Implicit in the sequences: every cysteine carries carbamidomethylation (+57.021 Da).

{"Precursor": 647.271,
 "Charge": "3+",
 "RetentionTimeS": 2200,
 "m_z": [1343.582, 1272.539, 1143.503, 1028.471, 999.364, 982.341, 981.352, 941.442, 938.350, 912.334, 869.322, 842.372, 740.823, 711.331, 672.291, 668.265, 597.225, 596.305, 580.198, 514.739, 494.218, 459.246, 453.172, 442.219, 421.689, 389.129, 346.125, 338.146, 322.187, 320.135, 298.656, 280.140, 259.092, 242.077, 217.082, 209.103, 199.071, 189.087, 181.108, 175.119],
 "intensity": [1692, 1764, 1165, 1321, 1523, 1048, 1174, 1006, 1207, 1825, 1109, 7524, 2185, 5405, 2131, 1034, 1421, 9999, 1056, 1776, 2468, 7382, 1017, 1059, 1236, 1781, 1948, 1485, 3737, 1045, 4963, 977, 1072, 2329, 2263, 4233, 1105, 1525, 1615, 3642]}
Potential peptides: {"(carb)-SEEAHAEDSVMDHHFR": "firm"}
Calculated monoisotopic mass: 1938.7915 Da
Bonds covered: 13 of 15
Taxon: Homo sapiens
Observed mass: 1938.791 Da
Order not shown by the fragments: S1-E3
Peak assignments: {"y1": 175.119, "internal AH-28": 181.108, "internal AH": 209.103, "b2-18": 242.077, "internal EE": 259.092, "internal AHA": 280.140, "y4^2": 298.656, "internal EAH-18": 320.135, "y2": 322.187, "internal EAH": 338.146, "b3": 389.129, "y6^2": 421.689, "y3-17": 442.219, "internal HAED": 453.172, "y3": 459.246, "y8^2": 514.739, "y4": 596.305, "b5": 597.225, "b6": 668.265, "y11^2": 672.291, "y5": 711.331, "y12^2": 740.823, "y6": 842.372, "b8": 912.334, "y7": 941.442, "b9-18": 981.352, "b9": 999.364, "y8": 1028.471, "y9": 1143.503, "y10": 1272.539, "y11": 1343.582}

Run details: Organism: Homo sapiens. Sample conditions: clinical group: histologically normal; time: adult; material: CD4+ T cells; extract: basic reversed-phase peptide fractionation; method: basic reversed-phase fractionation, LTQ Orbitrap Elite; fraction: 10. The peptides result from digestion with trypsin. The experiment used HCD for fragmentation.